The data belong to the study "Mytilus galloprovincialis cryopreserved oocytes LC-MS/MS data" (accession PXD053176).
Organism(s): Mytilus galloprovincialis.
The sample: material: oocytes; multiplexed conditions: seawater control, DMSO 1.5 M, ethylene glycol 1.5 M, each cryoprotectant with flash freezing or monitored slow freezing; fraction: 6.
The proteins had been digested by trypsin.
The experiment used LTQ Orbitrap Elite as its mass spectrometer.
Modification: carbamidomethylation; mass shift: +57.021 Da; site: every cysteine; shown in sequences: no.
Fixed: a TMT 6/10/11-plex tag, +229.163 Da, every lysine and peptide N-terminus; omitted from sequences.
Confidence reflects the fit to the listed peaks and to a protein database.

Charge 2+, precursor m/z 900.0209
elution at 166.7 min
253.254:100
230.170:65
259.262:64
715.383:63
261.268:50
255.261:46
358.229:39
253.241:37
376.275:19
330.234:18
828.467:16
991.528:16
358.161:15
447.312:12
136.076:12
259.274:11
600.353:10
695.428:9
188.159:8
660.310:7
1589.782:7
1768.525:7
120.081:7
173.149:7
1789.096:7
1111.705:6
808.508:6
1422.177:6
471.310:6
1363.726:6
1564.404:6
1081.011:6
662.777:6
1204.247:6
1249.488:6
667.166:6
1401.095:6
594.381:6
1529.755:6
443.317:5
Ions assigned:
* 376.275 = y_1 +K
* 447.312 = y_2 +A
* 594.381 = y_3 +F
* 695.428 = y_4 +T
* 808.508 = y_5 +L
* 358.229 = b_1 +Q
* 471.310 = b_2 +I
* 600.353 = b_3 +E
* 715.383 = b_4 +D
* 828.467 = b_5 +L
* 991.528 = b_6 +Y
* 330.234 = a_1
* 443.317 = a_2
* 358.161 = internal IED
* 120.081 = Imm-F
* 136.076 = Imm-Y
* 230.170 = cleaved tag
Possible peptides: {"QIEDLYLTFAK": "99%"}
Theoretical neutral mass: 1798.0282 Da | Bond coverage: 10 of 10 | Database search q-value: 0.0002 | Species: Mytilus galloprovincialis | Measured neutral mass: 1798.027 Da